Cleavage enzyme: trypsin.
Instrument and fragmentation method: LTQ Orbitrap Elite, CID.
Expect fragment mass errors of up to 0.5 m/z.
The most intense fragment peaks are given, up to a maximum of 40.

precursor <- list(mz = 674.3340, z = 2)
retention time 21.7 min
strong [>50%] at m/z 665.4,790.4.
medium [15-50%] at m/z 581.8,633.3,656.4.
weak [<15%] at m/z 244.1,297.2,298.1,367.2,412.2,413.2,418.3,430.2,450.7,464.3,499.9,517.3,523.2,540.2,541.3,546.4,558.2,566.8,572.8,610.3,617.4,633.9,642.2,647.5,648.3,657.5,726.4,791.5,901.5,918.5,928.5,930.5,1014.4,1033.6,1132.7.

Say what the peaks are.
297.2: b3-H2O
298.1: b3-NH3
412.2: b4-H2O
413.2: b4-NH3
418.3: y4
430.2: b4
517.3: y9++
540.2: b5-H2O
541.3: b5-NH3
546.4: y5
558.2: b5
566.8: y10++
610.3: y11++
665.4: prec-H2O++
790.4: y7
791.5: y7 M+1
901.5: y8-NH3
918.5: y8
930.5: b8
1014.4: b9-NH3
1033.6: y9
1132.7: y10

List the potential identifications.
1. QSVDQPM(ox)QTGLK: 99%

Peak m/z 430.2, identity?
m/z 430.2 represents b4, namely the first 4 residues (QSVD), charge 1+.

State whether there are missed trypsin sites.
It has none.

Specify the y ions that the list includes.
y4, y5, y7, y8, y9, y10 and y11.

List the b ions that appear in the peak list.
b4, b5 and b8.